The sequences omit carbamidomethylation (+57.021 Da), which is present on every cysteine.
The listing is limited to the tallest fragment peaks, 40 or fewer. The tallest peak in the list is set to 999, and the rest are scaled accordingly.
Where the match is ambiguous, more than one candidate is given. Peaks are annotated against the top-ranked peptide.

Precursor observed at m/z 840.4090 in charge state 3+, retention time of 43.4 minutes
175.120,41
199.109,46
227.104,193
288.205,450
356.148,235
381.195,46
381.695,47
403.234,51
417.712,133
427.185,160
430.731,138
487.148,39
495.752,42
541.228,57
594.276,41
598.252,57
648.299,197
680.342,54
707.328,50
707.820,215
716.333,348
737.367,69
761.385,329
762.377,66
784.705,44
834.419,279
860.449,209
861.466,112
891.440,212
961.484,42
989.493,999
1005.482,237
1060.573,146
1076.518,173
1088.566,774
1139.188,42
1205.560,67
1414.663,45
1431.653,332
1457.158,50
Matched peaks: {"175.120": "y1 +R", "288.205": "y2 +L", "403.234": "y3 +D", "680.342": "y6 +GGY", "737.367": "y7 +G", "834.419": "y8 +P", "417.712": "y8^2+", "891.440": "y9 +G", "1005.482": "y10 +N", "1076.518": "y11 +A", "1205.560": "y12 +E", "1431.653": "y14 +PE", "716.333": "y14^2+", "648.299": "b6", "761.385": "b7 +L", "381.195": "b7^2+", "860.449": "b8 +V", "430.731": "b8^2+", "989.493": "b9 +E", "1088.566": "b10 +V", "594.276": "y12-H2O^2+", "707.328": "y14-H2O^2+", "707.820": "y14-NH3^2+", "1060.573": "a10", "199.109": "internal PE-CO", "227.104": "internal PE", "356.148": "internal PEE", "427.185": "internal PEEA", "541.228": "internal PEEAN", "598.252": "internal PEEANG"}
Peptide call: RTSTSDLVEVPEEANGPGGGYDLR (confidence 0.99)
Mods: none | Share of listed intensity explained: 92% | Backbone bonds with an ion: 15 of 23 | Species: Homo sapiens | Observed mass: 2518.205 Da

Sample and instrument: The sample was sourced from Homo sapiens. Fragmentation | HCD.